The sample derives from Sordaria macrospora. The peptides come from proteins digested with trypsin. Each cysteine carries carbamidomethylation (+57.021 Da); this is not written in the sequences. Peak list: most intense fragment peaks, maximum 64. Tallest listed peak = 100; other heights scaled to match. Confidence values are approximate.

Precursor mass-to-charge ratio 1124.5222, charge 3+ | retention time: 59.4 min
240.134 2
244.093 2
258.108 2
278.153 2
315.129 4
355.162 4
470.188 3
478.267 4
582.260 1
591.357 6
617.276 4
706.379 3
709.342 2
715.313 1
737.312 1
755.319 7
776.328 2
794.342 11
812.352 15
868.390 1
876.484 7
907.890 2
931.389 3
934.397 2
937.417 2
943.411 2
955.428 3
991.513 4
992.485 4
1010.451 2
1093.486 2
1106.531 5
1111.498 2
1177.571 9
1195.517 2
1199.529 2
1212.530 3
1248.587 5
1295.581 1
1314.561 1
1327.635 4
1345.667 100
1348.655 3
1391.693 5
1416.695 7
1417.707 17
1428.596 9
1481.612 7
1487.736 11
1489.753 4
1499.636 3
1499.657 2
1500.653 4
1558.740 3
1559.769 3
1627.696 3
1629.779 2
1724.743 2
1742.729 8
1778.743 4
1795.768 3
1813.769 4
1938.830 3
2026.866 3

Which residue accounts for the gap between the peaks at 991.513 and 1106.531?
Spacing 115.018 -> aspartate (D), residue mass 115.027.

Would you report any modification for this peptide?
No, there is none to report.

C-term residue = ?
Lysine (K).

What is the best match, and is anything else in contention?
ETAQSHSAPTTTTDAQDAAAAPAADDGLDLSLMK
P(correct): 99%

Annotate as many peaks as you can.
| m/z | ion |
|---|---|
| 240.13 | internal-AAP |
| 244.09 | internal-QD |
| 258.11 | internal-DAA |
| 278.15 | y2 |
| 315.13 | internal-DAQ |
| 355.16 | internal-PAAD |
| 470.19 | internal-PAADD |
| 478.27 | y4 |
| 591.36 | y5 |
| 617.28 | internal-PTTTTD |
| 706.38 | y6 |
| 794.34 | b8-H2O |
| 812.35 | b8 |
| 876.48 | y8 |
| 934.40 | b19-NH3²⁺ |
| 991.51 | y9 |
| 1010.45 | b10 |
| 1093.49 | b11-H2O |
| 1106.53 | y10 |
| 1111.50 | b11 |
| 1177.57 | y11 |
| 1195.52 | b12-NH3 |
| 1212.53 | b12 |
| 1295.58 | b13-H2O |
| 1327.64 | y13-H2O |
| 1345.67 | y13 |
| 1416.70 | y14 |
| 1428.60 | b14 |
| 1487.74 | y15 |
| 1499.66 | b15 |
| 1627.70 | b16 |
| 1724.74 | b17-H2O |
| 1742.73 | b17 |
| 1795.77 | b18-H2O |
| 1813.77 | b18 |
| 1938.83 | b20-NH3 |
| 2026.87 | b21 |